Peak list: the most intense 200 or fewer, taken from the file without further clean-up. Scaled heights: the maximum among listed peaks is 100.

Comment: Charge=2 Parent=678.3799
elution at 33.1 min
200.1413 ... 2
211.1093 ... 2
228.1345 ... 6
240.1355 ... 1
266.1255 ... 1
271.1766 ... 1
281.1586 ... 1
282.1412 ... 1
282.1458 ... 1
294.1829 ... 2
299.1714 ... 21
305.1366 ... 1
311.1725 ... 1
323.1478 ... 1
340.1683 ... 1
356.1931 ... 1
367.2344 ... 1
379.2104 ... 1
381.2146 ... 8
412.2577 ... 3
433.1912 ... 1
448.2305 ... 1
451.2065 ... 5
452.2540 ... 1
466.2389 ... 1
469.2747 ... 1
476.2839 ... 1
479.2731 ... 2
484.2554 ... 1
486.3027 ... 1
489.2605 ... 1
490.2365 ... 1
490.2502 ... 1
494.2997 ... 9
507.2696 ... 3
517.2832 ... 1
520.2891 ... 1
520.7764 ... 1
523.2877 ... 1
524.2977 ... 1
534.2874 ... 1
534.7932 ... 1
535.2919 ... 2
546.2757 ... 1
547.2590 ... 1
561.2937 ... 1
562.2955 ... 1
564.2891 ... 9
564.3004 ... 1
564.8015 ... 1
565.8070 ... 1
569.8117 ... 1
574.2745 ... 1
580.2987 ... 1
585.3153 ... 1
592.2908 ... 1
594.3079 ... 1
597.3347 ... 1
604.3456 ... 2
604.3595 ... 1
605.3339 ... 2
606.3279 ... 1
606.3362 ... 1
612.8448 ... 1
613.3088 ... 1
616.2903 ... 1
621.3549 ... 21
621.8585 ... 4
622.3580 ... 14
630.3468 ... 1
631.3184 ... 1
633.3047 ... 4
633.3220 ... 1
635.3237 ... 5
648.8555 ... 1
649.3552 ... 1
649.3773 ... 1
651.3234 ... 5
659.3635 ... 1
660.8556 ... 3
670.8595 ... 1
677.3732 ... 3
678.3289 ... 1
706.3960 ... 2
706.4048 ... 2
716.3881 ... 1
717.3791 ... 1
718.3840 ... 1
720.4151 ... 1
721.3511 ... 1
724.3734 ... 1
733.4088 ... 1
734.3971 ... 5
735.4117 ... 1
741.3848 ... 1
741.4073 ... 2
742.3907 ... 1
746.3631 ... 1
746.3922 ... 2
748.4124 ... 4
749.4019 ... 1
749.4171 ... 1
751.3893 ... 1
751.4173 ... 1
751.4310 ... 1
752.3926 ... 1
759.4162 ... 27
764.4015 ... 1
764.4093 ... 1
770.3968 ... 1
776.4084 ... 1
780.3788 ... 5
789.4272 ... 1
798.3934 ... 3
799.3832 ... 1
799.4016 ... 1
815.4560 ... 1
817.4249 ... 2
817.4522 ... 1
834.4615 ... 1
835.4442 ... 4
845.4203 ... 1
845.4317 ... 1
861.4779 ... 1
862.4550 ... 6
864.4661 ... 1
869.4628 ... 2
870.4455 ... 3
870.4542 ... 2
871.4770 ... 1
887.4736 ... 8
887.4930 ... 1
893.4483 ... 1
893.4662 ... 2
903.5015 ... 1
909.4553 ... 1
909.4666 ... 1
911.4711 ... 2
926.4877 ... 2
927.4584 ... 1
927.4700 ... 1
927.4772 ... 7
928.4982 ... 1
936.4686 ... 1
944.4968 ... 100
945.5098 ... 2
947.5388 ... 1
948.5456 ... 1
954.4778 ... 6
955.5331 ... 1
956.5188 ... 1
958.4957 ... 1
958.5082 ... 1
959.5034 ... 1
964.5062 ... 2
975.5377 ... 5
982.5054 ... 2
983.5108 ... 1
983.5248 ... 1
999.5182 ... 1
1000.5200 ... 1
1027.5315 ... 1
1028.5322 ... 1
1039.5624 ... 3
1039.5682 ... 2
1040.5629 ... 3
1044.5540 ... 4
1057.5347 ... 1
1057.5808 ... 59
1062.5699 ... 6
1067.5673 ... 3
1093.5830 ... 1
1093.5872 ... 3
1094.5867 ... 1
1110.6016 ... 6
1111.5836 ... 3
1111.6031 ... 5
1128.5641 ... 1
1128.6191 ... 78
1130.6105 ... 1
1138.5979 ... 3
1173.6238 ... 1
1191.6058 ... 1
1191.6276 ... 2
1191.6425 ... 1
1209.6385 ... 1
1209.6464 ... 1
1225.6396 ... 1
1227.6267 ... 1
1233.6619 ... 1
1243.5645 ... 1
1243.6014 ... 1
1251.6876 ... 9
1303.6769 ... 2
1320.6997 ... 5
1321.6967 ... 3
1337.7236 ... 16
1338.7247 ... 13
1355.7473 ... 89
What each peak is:
ion	m/z
y2	294.1829
y3	381.2146
y4	494.2997
y6	759.4162
y7	887.4736
y8	944.4968
y9	1057.5808
y10	1128.6191
y11++	621.3549
b2	228.1345
b3	299.1714
b4	412.2577
b5	469.2747
b6	597.3347
b7	734.3971
b8	862.4550
b9	975.5377
b10	1062.5699
b11	1209.6464
y4-H2O	476.2839
y5-H2O	604.3456
y6-H2O	741.4073
y7-H2O	869.4628
y7-NH3	870.4455
y8-H2O	926.4877
y8-NH3	927.4772
y9-H2O	1039.5682
y9-NH3	1040.5629
y9-H2O++	520.2891
y9-NH3++	520.7764
y10-H2O	1110.6016
y10-NH3	1111.5836
y11-NH3++	612.8448
b2-NH3	211.1093
b3-H2O	281.1586
b3-NH3	282.1458
b5-NH3	452.2540
b7-H2O	716.3881
b8-NH3	845.4317
b9-NH3	958.5082
b9-H2O++	479.2731
b10-H2O	1044.5540
b11-H2O	1191.6276
a2	200.1413
a3	271.1766
a7	706.4048
a8	834.4615
a9	947.5388
prec	1355.7473
QH internal	266.1255
GQH internal	323.1478
HQL internal	379.2104
GQHQ internal	451.2065
HQLS internal	466.2389
QHQL internal	507.2696
y11++ isotope	621.8585
a9 isotope	948.5456
b9-NH3 isotope	959.5034
y10-H2O isotope	1111.6031
Best hit: NLAIGQHQLSFK
ID confidence: near certain, 99%
Formula: C61H98N18O17
Mass error: +7.0 ppm
Share of listed intensity explained: 69%

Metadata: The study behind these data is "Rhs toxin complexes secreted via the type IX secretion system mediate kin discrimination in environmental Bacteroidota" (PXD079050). The origin of the sample is Chryseobacterium nematophagum. Experimental condition: material: culture supernatant (secreted proteins); genotype: wild type; time: overnight culture; extract: TCA precipitation. The digest was prepared with trypsin. Measurements were performed with timsTOF HT as the instrument.